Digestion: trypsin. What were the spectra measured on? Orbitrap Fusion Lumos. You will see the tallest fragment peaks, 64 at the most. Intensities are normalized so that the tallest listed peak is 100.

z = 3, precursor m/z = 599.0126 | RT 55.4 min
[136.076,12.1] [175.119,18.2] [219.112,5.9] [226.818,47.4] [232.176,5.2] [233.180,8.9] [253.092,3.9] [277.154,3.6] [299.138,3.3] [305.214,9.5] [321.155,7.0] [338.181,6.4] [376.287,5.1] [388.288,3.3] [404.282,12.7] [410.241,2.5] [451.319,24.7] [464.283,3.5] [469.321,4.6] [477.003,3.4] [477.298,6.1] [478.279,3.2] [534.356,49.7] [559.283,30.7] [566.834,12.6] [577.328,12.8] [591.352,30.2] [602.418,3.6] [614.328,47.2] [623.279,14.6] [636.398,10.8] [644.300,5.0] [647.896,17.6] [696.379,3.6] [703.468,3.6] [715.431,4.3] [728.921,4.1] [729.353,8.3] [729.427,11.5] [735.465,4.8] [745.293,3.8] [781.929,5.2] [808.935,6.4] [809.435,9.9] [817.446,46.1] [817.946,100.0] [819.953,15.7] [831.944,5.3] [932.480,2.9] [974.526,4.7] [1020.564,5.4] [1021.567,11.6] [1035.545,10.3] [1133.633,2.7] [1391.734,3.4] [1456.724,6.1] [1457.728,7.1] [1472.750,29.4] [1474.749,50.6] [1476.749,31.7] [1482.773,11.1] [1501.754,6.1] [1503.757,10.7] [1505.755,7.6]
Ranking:
1. [+304.2071]-VTK[+304.2071]EDLYYR - 0.99
PTMs: a TMTpro tag on the N-terminus and a TMTpro tag on K3
Precursor mass error: -0.7 ppm
Share of listed intensity explained: 23%
Measured neutral mass: 1794.016 Da
Order not fixed by the main ion series: T2-K3
Identified fragments: 136.076 [imm Y] | 175.119 [y1] | 305.214 [cleaved tag] | 321.155 [y2-17] | 338.181 [y2] | 376.287 [a1] | 404.282 [b1] | 469.321 [b3^2+] | 591.352 [b5^2+] | 614.328 [y4] | 647.896 [b6^2+] | 696.379 [y8^2+] | 729.353 [y5] | 729.427 [b7^2+] | 1391.734 [y8]